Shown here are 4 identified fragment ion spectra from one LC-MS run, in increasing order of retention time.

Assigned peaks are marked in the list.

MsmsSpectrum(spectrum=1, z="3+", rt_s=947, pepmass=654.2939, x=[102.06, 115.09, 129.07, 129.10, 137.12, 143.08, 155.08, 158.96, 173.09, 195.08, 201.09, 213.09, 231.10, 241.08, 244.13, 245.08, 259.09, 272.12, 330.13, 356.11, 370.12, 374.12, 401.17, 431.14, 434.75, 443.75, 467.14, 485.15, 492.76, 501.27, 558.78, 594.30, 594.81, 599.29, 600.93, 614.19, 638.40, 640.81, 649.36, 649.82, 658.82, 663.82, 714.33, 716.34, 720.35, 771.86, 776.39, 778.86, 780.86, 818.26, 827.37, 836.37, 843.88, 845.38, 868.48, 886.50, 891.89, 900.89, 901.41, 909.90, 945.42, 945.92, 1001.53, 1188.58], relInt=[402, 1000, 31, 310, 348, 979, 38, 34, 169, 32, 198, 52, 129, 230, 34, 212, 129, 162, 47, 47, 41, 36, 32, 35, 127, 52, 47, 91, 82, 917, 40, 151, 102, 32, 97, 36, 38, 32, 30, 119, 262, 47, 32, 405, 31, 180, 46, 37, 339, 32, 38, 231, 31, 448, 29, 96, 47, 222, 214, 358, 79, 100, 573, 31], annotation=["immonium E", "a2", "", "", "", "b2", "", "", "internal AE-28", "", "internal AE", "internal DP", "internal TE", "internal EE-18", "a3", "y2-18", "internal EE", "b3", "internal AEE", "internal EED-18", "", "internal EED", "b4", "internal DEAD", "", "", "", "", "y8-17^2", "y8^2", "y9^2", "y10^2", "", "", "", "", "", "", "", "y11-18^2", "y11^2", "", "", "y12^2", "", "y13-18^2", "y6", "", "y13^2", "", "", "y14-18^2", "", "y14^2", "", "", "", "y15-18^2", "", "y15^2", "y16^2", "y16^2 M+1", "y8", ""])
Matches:
  AAEEEDEADPKRQKTEN(+0.98) [90%]
  AAEEEDEADPKRQ(+0.98)KTEN [5%]
Too few site-determining ions to place the modification firmly.
Mass error: -3.0 ppm | Order taken from the database: P10-K11, R12-N17

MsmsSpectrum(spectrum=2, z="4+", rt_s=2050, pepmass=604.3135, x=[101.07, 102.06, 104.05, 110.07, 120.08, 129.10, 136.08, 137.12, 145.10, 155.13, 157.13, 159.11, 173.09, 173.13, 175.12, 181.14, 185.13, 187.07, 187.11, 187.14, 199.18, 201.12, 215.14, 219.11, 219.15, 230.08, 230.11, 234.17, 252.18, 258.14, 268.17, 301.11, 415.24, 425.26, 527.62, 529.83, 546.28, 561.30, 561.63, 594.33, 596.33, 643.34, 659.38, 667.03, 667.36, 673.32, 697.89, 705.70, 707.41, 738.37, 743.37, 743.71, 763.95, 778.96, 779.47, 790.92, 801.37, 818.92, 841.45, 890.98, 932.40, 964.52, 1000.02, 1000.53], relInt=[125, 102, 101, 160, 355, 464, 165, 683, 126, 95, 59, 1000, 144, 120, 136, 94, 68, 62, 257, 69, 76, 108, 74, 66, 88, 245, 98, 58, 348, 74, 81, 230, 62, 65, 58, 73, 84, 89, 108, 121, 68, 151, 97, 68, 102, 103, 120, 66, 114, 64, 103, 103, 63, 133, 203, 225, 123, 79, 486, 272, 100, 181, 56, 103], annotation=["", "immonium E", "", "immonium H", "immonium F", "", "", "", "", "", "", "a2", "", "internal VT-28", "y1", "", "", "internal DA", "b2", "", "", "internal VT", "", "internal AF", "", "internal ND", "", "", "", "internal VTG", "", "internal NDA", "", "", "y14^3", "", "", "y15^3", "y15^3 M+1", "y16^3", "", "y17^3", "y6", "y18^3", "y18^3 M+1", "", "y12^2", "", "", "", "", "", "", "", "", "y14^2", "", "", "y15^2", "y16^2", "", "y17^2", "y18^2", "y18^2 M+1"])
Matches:
  SVNDAFVTGEWGRAHKAEGKVR [90%]
Mass error: -0.1 ppm | Order taken from the database: S1-V2, N3-D4, G9-E10, W11-K16, A17-V21

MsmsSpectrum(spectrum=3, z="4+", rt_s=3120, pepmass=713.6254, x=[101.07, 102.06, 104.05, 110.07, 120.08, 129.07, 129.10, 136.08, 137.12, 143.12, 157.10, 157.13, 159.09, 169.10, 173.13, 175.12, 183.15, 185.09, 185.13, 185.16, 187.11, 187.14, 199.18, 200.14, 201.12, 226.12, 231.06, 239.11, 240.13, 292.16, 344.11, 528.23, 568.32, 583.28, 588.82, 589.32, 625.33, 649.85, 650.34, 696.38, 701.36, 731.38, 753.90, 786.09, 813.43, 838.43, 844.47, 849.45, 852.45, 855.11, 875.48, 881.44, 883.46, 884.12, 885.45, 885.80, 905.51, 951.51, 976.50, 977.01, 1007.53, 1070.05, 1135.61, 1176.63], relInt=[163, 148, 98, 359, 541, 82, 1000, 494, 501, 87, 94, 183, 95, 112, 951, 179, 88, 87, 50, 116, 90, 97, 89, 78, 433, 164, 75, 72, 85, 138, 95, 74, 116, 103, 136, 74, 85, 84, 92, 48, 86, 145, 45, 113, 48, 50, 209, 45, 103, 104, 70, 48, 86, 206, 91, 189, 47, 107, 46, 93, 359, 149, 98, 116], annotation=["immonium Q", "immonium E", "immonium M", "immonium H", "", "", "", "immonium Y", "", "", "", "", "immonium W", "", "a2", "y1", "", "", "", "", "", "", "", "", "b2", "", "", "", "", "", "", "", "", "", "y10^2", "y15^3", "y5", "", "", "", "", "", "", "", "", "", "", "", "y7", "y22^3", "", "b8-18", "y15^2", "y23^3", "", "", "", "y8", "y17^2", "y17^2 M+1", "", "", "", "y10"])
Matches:
  TVSPAEKWSVHIAMHPQVNIYSVTR as its M+1 isotope [90%]
Order taken from the database: T1-V2, P4-W8, S9-V10, H11-H15, P16-Q17, N19-I20, Y21-T24

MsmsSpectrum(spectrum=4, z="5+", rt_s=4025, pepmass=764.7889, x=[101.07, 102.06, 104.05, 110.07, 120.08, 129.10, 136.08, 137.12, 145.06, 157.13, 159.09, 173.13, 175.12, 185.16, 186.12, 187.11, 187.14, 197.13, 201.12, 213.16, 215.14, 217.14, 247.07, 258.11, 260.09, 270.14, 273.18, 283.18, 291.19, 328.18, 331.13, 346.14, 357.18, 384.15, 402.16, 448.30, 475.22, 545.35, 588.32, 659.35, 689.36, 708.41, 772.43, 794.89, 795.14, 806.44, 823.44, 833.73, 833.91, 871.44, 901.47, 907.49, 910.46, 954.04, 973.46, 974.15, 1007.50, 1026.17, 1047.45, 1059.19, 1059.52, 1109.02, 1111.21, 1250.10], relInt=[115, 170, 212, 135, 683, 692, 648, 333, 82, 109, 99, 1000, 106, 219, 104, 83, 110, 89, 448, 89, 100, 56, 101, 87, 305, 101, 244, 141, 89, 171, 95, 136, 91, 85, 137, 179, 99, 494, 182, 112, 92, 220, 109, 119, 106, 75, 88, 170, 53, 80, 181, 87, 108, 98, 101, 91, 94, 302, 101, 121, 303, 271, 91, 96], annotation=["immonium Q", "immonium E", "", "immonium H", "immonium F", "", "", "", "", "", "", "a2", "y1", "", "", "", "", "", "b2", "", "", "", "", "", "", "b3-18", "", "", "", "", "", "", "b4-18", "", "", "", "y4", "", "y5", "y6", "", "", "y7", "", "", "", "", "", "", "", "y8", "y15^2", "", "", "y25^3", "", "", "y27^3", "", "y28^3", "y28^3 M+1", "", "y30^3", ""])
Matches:
  SISSIGVVGTAEDNRSHSAHFFEFLTKELALGQDR as its M+1 isotope [90%]
Order taken from the database: S1-I2, S3-I5, G6-V7, G9-T10, A11-H20, F21-K27, G32-D34

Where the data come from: Source species: Homo sapiens. SILAC-labelled cell lysates mixed, limited proteolysis with proteinase K followed by trypsin (double digestion) or trypsin only (single digestion); bottom-up LC-MS/MS on a Q Exactive, three technical injections per biological replicate. Conditions of this sample: material: cell lysate; method: SILAC, Q Exactive; silac pair: MCF-10A vs MCF-7. Fragmentation method: HCD.